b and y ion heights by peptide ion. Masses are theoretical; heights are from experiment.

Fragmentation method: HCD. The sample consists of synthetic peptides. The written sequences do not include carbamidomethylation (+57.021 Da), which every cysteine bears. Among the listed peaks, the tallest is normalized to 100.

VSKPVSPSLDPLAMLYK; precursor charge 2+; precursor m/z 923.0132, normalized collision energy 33
147.1128  18 y1
187.1077  8 b2
310.1761  32 y2
315.2027  13 b3
412.2554  23 b4
423.2602  19 y3
511.3239  10 b5
554.3007  20 y4
598.3559  17 b6
610.8479  3 b12++
624.3389  15 y11++
625.3378  17 y5
646.3665  6 b13++
667.8549  10 y12++
738.4219  2 y6
765.9155  23 y14++
829.9630  21 y15++
835.4746  100 y7
873.4789  4 y16++
895.5247  3 b9
950.5016  17 y8
1010.5517  15 b10
1063.5856  5 y9
1150.6177  9 y10
1220.6885  2 b12
1247.6704  80 y11
1291.7256  4 b13
1334.7024  42 y12
1422.7661  4 b14
1433.7709  9 y13
1530.8236  56 y14
1535.8502  3 b15

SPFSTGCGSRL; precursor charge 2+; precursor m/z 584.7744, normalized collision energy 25
132.1019  2 y1
185.0921  38 b2
288.2030  4 y2
332.1605  39 b3
375.2350  3 y3
375.6818  4 y7++
419.1925  23 b4
432.2565  13 y4
492.7320  36 y9++
519.2271  19 b10++
520.2402  10 b5
541.2584  84 y10++
577.2617  4 b6
592.2872  16 y5
649.3086  68 y6
737.2923  4 b7
750.3563  63 y7
837.3883  100 y8
881.3458  1 b9
984.4567  61 y9
1037.4469  1 b10

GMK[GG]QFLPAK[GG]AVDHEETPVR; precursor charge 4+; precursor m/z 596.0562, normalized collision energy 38
175.1190  41 y1
186.1237  13 y3++
371.2401  24 y3
431.2071  29 b3
434.2196  14 y7++
472.2878  39 y4
491.7331  10 y8++
521.6022  31 y13+++
541.2673  12 y9++
559.2657  16 b4
576.7858  25 y10++
601.3304  49 y5
697.8548  37 y11++
706.3341  36 b5
730.3730  56 y6
733.3734  33 y12++
736.3687  7 b18+++
775.3987  7 y18+++
781.8997  100 y13++
819.4182  14 b6
867.4319  66 y7
982.4589  57 y8
1081.5272  31 y9
1152.5643  48 y10
1465.7394  9 y12